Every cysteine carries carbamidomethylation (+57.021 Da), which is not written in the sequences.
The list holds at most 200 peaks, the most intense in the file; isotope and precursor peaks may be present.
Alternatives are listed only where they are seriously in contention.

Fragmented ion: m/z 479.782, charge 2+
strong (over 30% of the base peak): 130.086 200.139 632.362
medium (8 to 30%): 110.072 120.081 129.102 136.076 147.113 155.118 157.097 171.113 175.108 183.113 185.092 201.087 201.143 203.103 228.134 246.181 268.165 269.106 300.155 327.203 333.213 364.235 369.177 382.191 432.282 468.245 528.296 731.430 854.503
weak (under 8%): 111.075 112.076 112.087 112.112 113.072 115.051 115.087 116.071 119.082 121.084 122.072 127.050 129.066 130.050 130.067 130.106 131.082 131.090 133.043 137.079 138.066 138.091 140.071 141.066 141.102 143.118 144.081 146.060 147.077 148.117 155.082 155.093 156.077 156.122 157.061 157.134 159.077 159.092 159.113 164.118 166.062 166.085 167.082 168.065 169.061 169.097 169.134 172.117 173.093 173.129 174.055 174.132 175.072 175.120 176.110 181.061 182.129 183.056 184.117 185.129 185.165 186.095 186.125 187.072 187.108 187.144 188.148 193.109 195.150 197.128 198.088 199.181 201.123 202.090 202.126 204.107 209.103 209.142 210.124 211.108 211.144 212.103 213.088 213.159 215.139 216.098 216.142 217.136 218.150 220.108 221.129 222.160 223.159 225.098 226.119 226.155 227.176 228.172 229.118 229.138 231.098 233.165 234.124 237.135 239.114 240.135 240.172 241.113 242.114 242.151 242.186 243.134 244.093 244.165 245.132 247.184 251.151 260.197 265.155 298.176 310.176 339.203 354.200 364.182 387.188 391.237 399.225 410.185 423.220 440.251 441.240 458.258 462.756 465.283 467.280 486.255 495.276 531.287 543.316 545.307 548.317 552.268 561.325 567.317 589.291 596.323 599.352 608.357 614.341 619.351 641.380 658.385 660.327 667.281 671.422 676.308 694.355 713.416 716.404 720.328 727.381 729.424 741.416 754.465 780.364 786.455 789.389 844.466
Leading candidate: NLVAEVSVK, 99%
Mods: none; Calculated mass: 957.5495 Da; Intensity explained: 41%; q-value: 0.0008; Order not fixed by the main ion series: N1-L2
Marked peaks: 129.10 y1-18; 130.09 y1-17; 131.09 y1-17 isotope; 147.11 y1; 148.12 y1 isotope; 200.14 a2; 201.14 a2 isotope; 210.12 b2-18; 211.11 b2-17; 228.13 b2; 228.17 y2-18; 229.14 b2 isotope; 246.18 y2; 247.18 y2 isotope; 300.16 internal VAE; 310.18 b3-17; 327.20 b3; 333.21 y3; 387.19 internal AEVS; 399.23 internal VAEV; 432.28 y4; 543.32 y5-18; 561.33 y5; 632.36 y6; 713.42 y7-18; 731.43 y7

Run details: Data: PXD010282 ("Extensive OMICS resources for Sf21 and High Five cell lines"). Organisms in this study: Spodoptera frugiperda and Trichoplusia ni. Experimental condition: strain: Sf21; material: cells; extract: tryptic peptides, high pH reversed-phase prefractionated; method: MaxQuant Andromeda peak list, HCD FTMS. Peptides were generated by digestion with trypsin. Fragment peaks have been charge-reduced to 1+ wherever their charge could be determined.